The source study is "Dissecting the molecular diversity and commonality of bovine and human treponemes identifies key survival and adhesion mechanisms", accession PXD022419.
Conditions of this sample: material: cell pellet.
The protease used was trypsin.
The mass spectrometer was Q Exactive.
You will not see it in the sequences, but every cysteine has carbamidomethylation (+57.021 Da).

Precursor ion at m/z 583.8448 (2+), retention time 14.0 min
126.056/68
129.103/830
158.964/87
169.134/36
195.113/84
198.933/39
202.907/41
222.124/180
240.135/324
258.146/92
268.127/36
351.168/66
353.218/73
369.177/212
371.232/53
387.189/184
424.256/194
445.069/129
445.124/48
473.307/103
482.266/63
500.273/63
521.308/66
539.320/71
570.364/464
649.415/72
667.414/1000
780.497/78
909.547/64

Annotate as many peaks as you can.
{"y(4)": 473.31, "y(5) +P": 570.36, "y(6) +P": 667.41, "y(7) +L": 780.50, "y(8) +E": 909.55, "b(2) +EK": 258.15, "b(3) +E": 387.19, "b(4) +L": 500.27, "y(1)-H2O": 129.10, "y(6)-H2O": 649.42, "b(2)-H2O": 240.14, "b(3)-H2O": 369.18, "b(4)-H2O": 482.27, "int PP": 195.11, "int KEL-H2O": 353.22, "int KEL": 371.23, "int PPTK": 424.26, "int PPPTK": 521.31}

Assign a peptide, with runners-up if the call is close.
EKELPPPTKK, 0.99

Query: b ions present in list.
b2, b3 and b4.

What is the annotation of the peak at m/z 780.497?
At m/z 780.497: y(7), corresponding to the last 7 residues (LPPPTKK), charge 1+.